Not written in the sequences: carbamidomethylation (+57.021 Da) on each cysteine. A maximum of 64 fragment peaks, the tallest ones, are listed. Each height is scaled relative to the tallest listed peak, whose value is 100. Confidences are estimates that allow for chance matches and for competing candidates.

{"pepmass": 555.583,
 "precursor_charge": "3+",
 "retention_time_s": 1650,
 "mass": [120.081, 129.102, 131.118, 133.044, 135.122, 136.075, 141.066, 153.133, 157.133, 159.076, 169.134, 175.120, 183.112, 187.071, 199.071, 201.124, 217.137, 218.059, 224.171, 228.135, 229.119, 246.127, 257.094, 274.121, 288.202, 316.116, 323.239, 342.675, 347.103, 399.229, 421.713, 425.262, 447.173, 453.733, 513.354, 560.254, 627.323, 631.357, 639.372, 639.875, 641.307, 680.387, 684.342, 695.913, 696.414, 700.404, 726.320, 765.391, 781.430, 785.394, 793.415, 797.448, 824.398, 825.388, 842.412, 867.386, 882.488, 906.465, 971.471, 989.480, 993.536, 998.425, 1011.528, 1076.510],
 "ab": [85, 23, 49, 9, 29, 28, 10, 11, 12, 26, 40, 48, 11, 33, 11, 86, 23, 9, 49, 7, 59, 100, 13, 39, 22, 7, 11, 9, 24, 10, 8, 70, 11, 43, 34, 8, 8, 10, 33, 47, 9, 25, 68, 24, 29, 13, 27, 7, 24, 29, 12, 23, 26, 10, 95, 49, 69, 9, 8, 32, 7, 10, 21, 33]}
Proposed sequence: LCGEESFGTGSDHLR
Confidence in the match: uncertain, 50%
Other possibilities: LCGEESFGTGSDHIR, uncertain, 50%
Leucine and isoleucine cannot be told apart here.
Measured neutral mass: 1663.727 Da
Annotation for the first candidate: 175.120 -> y1; 288.202 -> y2; 425.262 -> y3; 627.323 -> y5; 684.342 -> y6; 342.675 -> y6++; 785.394 -> y7; 842.412 -> y8; 421.713 -> y8++; 989.480 -> y9; 1076.510 -> y10; 274.121 -> b2; 824.398 -> y8-H2O; 825.388 -> y8-NH3; 971.471 -> y9-H2O; 246.127 -> a2; 316.116 -> int GEE; 347.103 -> int CGE; 120.081 -> imm F; 133.044 -> imm C(cam)

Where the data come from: Sample organism: Homo sapiens. The sample: strain: HCA2-hTert; material: primary fibroblasts; genotype: ATG5 knockout; treatment: heavy SILAC labeling (13C6 Arg, 13C6 Lys); time: 2 days of labeling; medium: SILAC MEM with 15% dialyzed FBS; setting: confluent quiescent culture. The data were collected using HCD fragmentation.